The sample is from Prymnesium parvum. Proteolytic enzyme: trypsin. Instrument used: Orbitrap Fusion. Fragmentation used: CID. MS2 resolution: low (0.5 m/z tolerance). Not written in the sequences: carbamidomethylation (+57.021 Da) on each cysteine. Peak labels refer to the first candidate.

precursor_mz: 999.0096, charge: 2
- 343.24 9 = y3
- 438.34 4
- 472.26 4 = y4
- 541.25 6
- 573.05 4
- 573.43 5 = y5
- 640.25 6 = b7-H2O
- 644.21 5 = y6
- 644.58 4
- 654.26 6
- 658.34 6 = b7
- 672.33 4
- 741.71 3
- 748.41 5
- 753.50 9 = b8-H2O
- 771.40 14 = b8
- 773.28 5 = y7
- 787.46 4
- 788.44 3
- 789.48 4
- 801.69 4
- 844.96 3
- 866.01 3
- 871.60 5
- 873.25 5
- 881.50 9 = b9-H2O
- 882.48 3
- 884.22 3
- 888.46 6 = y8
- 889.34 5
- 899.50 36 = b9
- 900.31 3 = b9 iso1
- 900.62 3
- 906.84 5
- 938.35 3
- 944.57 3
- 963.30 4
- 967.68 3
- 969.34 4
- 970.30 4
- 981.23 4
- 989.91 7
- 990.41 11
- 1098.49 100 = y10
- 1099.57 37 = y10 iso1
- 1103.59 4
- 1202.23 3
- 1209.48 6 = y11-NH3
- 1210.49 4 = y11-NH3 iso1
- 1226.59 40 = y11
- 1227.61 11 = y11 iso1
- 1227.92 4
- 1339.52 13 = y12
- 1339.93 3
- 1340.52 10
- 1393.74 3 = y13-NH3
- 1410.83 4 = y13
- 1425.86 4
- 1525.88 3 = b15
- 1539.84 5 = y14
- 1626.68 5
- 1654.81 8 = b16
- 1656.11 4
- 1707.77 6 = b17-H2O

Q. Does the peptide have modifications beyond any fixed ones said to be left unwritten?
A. Modifications to report: none.

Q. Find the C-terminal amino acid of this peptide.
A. The residue is arginine (R).

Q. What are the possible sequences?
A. VSALSEAIQPLDEATEAPR [very high]

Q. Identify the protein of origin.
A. La-related protein 7 (AB1Y20_004022, A0AB34J6Y4), residues 67 to 85.